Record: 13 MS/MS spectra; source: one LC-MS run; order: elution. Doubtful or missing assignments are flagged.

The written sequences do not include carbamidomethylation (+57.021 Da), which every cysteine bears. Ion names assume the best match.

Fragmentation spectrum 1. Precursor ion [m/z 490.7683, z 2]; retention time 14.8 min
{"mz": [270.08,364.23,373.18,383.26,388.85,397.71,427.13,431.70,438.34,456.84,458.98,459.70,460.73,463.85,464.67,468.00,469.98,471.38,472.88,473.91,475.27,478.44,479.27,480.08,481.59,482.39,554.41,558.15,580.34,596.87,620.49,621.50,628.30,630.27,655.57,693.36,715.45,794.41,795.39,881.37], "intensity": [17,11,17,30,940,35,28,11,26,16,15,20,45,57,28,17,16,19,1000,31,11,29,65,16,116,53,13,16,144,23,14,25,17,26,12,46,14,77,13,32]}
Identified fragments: [(383.26, "b4-H2O"), (388.85, "y8-H2O++"), (397.71, "y8++"), (479.27, "y5"), (480.08, "y5 iso1"), (481.59, "parent-H2O++"), (580.34, "y6"), (693.36, "y7"), (794.41, "y8"), (795.39, "y8 iso1"), (881.37, "y9")]
Ranked matches:
1. VSTITGSSTK	probable, 95%
Monoisotopic mass: 979.5186 Da
Mass error: +3.5 ppm
Measured neutral mass: 979.522 Da

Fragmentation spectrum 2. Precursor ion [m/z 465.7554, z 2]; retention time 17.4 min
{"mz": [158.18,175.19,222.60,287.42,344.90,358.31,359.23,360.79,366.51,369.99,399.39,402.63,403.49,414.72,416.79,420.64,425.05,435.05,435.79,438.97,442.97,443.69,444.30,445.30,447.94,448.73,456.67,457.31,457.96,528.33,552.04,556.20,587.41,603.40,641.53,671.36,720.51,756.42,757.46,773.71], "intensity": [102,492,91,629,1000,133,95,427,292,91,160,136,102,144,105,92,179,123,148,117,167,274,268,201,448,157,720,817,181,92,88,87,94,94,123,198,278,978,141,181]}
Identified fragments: no ion series assigned
Ranked matches: unidentified
Measured neutral mass: 929.496 Da

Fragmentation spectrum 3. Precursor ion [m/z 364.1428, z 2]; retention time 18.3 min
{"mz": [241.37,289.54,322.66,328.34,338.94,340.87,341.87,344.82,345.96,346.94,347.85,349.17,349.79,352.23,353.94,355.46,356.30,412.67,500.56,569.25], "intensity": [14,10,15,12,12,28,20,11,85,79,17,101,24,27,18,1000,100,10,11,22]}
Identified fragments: no ion series assigned
Ranked matches: no reliable match
Measured neutral mass: 726.271 Da

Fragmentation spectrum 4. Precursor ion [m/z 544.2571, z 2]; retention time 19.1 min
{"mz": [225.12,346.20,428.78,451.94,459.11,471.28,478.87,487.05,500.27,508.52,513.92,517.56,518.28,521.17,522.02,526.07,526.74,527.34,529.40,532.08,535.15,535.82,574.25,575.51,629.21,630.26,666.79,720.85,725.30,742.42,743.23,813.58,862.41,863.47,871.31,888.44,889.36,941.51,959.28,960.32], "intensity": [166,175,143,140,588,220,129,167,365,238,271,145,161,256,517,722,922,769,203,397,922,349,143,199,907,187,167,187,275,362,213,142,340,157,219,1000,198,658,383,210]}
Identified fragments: no ion series assigned
Ranked matches: none found
Measured neutral mass: 1086.500 Da

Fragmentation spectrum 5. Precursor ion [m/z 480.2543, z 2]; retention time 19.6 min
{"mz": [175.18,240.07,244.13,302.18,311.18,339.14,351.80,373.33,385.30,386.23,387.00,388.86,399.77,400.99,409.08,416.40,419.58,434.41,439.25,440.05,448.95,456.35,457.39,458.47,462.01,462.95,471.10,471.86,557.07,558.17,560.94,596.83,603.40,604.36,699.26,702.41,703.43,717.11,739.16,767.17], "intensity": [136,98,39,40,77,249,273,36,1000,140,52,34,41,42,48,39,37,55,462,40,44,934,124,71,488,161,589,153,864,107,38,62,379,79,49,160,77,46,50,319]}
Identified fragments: [(175.18, "y1"), (240.07, "b2-H2O"), (302.18, "y5++"), (339.14, "b3-H2O"), (351.80, "y6++"), (385.30, "y3"), (386.23, "y3 iso1"), (456.35, "y4"), (457.39, "y4 iso1"), (471.10, "parent-H2O++"), (603.40, "y5"), (604.36, "y5 iso1"), (702.41, "y6"), (703.43, "y6 iso1")]
Ranked matches:
1. EQVM(+15.99)APIR	probable, 95%
Monoisotopic mass: 958.4906 Da
Mass error: +3.6 ppm
Measured neutral mass: 958.494 Da

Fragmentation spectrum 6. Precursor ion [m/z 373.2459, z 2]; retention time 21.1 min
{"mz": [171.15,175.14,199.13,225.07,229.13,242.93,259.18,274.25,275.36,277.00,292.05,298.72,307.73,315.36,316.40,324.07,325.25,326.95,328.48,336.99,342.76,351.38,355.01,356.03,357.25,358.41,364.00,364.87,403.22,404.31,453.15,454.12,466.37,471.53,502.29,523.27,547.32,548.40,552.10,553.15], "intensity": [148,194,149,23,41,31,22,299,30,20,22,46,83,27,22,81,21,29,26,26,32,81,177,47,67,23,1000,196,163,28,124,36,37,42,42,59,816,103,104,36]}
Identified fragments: no ion series assigned
Ranked matches: none found
Measured neutral mass: 744.477 Da

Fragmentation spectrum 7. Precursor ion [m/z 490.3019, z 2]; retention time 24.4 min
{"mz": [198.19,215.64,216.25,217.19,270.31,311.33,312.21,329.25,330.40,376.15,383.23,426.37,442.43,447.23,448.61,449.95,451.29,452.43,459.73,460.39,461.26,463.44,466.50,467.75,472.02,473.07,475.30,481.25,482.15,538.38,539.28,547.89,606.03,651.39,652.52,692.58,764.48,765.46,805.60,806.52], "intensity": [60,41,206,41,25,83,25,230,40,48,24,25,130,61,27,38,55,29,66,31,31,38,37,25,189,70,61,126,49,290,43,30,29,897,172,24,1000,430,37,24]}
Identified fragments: [(198.19, "b2-H2O"), (216.25, "b2"), (311.33, "b3-H2O"), (329.25, "b3"), (442.43, "b4"), (451.29, "y3"), (481.25, "parent-H2O++"), (538.38, "y4"), (539.28, "y4 iso1"), (651.39, "y5"), (652.52, "y5 iso1"), (764.48, "y6"), (765.46, "y6 iso1"), (805.60, "b7"), (806.52, "b7 iso1")]
Ranked matches:
1. SKIISYIR	secure, 99%
Monoisotopic mass: 978.5862 Da
Mass error: +3.1 ppm
Measured neutral mass: 978.589 Da

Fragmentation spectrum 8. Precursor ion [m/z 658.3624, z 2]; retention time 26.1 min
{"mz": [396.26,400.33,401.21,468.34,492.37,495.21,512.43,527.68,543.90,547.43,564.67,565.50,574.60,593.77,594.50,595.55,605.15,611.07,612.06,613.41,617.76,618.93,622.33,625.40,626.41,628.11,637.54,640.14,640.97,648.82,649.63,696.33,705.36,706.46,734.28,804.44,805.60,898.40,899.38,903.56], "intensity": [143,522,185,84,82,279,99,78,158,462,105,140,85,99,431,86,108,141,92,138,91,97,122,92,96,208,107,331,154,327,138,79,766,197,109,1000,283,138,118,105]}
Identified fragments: [(396.26, "b5-NH3"), (400.33, "y3"), (401.21, "y3 iso1"), (495.21, "b6-NH3"), (512.43, "b6"), (547.43, "y4"), (705.36, "y6"), (706.46, "y6 iso1"), (804.44, "y7"), (805.60, "y7 iso1"), (903.56, "y8")]
Ranked matches:
1. VAAGNVVGTFPQR	secure, 98%
Monoisotopic mass: 1314.7044 Da
Mass error: +4.4 ppm
Measured neutral mass: 1314.710 Da

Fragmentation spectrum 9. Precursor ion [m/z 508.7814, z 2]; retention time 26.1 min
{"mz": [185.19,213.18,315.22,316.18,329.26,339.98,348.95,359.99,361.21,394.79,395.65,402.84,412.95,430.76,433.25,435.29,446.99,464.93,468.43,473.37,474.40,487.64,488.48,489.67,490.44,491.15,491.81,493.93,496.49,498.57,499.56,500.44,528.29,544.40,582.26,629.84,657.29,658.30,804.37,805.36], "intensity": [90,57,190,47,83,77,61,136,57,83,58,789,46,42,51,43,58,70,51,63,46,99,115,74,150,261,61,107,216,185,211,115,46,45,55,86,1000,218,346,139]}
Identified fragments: [(185.19, "a2"), (213.18, "b2"), (329.26, "y6++"), (359.99, "b3"), (402.84, "y7++"), (499.56, "parent-H2O++"), (657.29, "y6"), (658.30, "y6 iso1"), (804.37, "y7"), (805.36, "y7 iso1")]
Ranked matches:
1. VLFPGEQAR	outside chance, 30%
2. something else	favoured, 70%
Measured neutral mass: 1015.548 Da

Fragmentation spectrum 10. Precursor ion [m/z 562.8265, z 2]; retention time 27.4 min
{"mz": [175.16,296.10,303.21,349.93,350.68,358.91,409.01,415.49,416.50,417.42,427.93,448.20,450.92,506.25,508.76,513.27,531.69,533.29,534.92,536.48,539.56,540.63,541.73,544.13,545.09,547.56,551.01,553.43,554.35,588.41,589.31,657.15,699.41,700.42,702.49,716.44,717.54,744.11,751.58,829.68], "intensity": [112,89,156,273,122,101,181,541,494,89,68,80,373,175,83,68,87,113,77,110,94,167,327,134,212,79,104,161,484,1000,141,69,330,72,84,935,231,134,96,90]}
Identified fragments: [(175.16, "y1"), (296.10, "b3"), (303.21, "y2"), (358.91, "y6++"), (415.49, "y7++"), (450.92, "y8++"), (513.27, "y4-H2O"), (588.41, "y5"), (589.31, "y5 iso1"), (699.41, "y6-NH3"), (700.42, "y6-NH3 iso1"), (716.44, "y6"), (717.54, "y6 iso1")]
Ranked matches:
1. (-17.03)-QIALQGDLKR	secure, 99%
Monoisotopic mass: 1123.6350 Da
Mass error: +3.1 ppm
Measured neutral mass: 1123.638 Da

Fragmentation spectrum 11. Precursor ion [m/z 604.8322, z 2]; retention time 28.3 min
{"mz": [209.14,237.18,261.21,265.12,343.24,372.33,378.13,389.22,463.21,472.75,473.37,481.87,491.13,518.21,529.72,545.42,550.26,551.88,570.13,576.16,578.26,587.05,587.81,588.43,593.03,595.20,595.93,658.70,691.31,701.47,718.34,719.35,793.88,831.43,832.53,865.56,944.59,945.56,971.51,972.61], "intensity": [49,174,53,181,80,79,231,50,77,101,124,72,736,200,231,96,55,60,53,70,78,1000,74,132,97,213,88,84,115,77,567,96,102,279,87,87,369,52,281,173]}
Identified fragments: [(237.18, "a2"), (261.21, "y2"), (265.12, "b2"), (378.13, "b3"), (389.22, "y3"), (463.21, "a4"), (472.75, "y8++"), (491.13, "b4"), (518.21, "y4"), (545.42, "y9-H2O++"), (595.93, "parent-H2O++"), (691.31, "b6"), (718.34, "y6"), (719.35, "y6 iso1"), (831.43, "y7"), (832.53, "y7 iso1"), (944.59, "y8"), (945.56, "y8 iso1")]
Ranked matches:
1. TYLILSEQNK	probable, 95%
Monoisotopic mass: 1207.6449 Da
Mass error: +4.1 ppm
Measured neutral mass: 1207.650 Da

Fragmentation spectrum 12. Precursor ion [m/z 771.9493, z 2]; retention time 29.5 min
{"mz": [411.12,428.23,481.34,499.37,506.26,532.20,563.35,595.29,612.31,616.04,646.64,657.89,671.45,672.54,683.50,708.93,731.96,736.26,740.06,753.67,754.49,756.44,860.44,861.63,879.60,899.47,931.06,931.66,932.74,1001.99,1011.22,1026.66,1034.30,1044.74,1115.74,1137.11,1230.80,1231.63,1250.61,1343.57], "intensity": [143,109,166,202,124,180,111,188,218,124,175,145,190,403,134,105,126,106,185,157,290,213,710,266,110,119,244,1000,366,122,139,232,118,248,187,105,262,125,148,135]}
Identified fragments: [(411.12, "b4-NH3"), (428.23, "b4"), (481.34, "b5-H2O"), (499.37, "b5"), (532.20, "y5"), (595.29, "b6-NH3"), (612.31, "b6"), (616.04, "y12++"), (672.54, "y13++"), (683.50, "b7"), (756.44, "y7-NH3"), (860.44, "y8"), (861.63, "y8 iso1"), (931.66, "y9"), (932.74, "y9 iso1"), (1026.66, "y10-H2O"), (1044.74, "y10"), (1115.74, "y11"), (1230.80, "y12"), (1231.63, "y12 iso1"), (1250.61, "b13-H2O"), (1343.57, "y13")]
Ranked matches:
1. AQIDALASQISAVKK	secure, 99%
Monoisotopic mass: 1541.8777 Da
Mass error: +4.1 ppm
Measured neutral mass: 1541.884 Da

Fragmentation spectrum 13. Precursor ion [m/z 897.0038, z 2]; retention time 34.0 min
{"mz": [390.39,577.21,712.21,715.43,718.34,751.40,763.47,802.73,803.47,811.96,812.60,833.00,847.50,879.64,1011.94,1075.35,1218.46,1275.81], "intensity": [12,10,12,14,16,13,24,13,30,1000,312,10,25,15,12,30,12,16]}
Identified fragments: [(718.34, "y6"), (763.47, "y14++"), (811.96, "y15++"), (847.50, "y16++"), (1075.35, "b11")]
Ranked matches:
1. VAPPPLTASLQSLQSQR	probable, 90%
Monoisotopic mass: 1791.9843 Da
Mass error: +4.9 ppm
Measured neutral mass: 1791.993 Da

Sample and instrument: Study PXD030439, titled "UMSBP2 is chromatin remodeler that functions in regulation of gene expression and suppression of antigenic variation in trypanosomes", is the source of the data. Material from Trypanosoma brucei was analysed. Conditions of this sample: material: cell lysate; treatment: affinity pull-down with TbUMSBP2 bait; extract: high-salt eluate, SDS-PAGE gel band, tryptic digest. For digestion, trypsin was used. Recorded with CID fragmentation (instrument: LTQ Orbitrap). Fragment tolerance: 0.5 m/z.